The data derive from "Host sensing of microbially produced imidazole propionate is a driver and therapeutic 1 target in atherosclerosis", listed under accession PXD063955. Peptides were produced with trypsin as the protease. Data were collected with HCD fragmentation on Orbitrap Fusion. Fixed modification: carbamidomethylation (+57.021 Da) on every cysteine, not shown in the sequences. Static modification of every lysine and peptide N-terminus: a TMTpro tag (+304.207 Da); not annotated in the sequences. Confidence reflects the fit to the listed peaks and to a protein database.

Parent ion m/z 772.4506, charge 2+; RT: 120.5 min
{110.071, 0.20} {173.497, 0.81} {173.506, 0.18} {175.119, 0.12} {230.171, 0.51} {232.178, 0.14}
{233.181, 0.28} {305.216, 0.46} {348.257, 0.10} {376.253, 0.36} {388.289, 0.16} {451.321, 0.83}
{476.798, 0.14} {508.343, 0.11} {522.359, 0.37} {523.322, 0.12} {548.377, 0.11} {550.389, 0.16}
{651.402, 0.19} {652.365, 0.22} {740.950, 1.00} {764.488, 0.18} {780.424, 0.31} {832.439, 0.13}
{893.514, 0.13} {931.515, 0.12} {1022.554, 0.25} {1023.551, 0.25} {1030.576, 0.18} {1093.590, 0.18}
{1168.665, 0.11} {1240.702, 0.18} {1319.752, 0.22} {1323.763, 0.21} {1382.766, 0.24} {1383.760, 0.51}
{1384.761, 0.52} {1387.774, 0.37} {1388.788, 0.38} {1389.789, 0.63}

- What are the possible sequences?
  AFEQLEAK
Match confidence: 99%

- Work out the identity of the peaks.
  451.321 (y1) | 522.359 (y2) | 651.402 (y3) | 764.488 (y4) | 1168.665 (y7) | 376.253 (b1) | 523.322 (b2) | 652.365 (b3) | 780.424 (b4) | 893.514 (b5) | 1022.554 (b6) | 1093.590 (b7) | 348.257 (a1) | 305.216 (whole tag) | 1023.551 (b6 M+1)

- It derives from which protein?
  Outer kinetochore KNL1 complex subunit ZWINT (Zwint, Q9CQU5), residues 140 to 147.

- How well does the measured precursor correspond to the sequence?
  The theoretical value, m/z 772.4524, yields a relative error of -2.4 ppm.

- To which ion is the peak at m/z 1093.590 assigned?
  m/z 1093.590, ion b7, the first 7 residues (AFEQLEA), charge 1+.